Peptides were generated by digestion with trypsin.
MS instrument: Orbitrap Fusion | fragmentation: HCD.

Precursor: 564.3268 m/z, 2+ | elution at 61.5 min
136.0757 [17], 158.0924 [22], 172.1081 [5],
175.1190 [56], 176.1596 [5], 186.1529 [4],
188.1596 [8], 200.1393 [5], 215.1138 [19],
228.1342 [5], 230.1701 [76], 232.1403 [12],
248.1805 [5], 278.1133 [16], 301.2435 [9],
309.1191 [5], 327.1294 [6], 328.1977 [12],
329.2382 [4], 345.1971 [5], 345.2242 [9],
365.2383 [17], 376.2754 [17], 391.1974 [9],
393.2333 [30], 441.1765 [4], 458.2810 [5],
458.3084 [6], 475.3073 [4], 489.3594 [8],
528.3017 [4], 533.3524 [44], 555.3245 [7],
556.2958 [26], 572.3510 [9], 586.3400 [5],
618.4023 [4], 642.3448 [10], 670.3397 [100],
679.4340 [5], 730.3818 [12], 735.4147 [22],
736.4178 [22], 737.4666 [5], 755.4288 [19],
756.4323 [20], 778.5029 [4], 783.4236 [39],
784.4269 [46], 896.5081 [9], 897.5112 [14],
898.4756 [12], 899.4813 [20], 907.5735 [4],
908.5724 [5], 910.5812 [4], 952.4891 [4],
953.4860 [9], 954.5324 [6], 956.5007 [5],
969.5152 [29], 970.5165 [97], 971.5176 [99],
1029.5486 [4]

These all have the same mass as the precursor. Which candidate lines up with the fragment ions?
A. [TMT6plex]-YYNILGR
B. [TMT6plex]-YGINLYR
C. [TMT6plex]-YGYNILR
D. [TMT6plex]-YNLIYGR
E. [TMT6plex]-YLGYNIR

A
Matched b and y ions by option: 11 for A, 3 for B, 3 for C, 5 for D and 3 for E.

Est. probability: 99%
Peak identities: 136.0757 is imm Y; 158.0924 is y1-17; 175.1190 is y1; 215.1138 is y2-17; 230.1701 is whole tag; 232.1403 is y2; 328.1977 is y3-17; 345.2242 is y3; 365.2383 is a1; 391.1974 is YNI internal; 393.2333 is b1; 458.3084 is y4; 528.3017 is a2; 555.3245 is precursor-18^2; 556.2958 is b2; 572.3510 is y5; 642.3448 is a3; 670.3397 is b3; 735.4147 is y6; 755.4288 is a4; 783.4236 is b4; 896.5081 is b5